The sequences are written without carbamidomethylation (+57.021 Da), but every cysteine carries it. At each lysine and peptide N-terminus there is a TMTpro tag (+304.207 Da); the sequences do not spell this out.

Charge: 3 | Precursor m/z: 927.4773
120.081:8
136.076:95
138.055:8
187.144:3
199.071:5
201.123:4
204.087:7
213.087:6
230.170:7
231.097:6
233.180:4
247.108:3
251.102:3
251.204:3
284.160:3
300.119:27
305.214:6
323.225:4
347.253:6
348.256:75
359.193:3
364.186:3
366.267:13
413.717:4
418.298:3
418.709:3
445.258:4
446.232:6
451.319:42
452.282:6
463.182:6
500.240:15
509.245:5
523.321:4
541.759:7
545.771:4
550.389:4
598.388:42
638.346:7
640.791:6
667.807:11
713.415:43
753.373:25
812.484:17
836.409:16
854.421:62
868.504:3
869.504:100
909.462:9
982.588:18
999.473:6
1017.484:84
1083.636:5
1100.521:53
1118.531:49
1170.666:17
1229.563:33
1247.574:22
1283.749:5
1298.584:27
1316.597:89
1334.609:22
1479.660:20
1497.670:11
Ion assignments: 451.32 y1; 598.39 y2; 713.42 y3; 812.48 y4; 869.50 y5; 982.59 y6; 1083.64 y7; 1170.67 y8; 1283.75 y9; 452.28 b1; 523.32 b2; 638.35 b3; 753.37 b4; 854.42 b5; 1017.48 b6; 1118.53 b7; 1247.57 b8; 1334.61 b9; 1497.67 b10; 836.41 b5-H2O; 999.47 b6-H2O; 1100.52 b7-H2O; 1229.56 b8-H2O; 1316.60 b9-H2O; 1479.66 b10-H2O; 201.12 int(IS); 213.09 int(TE-H2O); 231.10 int(TE); 251.10 int(SY); 359.19 int(STIG); 364.19 int(SYI); 120.08 imm F; 136.08 imm Y; 305.21 tag ion
Potential peptides:
- FADDTYTESYISTIGVDFK [almost certain]
Modifications: only the fixed ones; Molecular formula: C115[13C]14H192N22[15N]4O41; Monoisotopic mass: 2779.4089 Da; Stretches of unproven order: none

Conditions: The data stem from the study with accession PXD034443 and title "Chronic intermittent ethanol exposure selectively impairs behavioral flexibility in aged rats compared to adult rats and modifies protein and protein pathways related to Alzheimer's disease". Sample species: Rattus norvegicus. Experimental condition: material: hippocampus; time: young adult (8 weeks old at start); tmt mix: ethanol gavage and water gavage rats; fraction: 24. Protease used: trypsin. MS used: Q Exactive HF.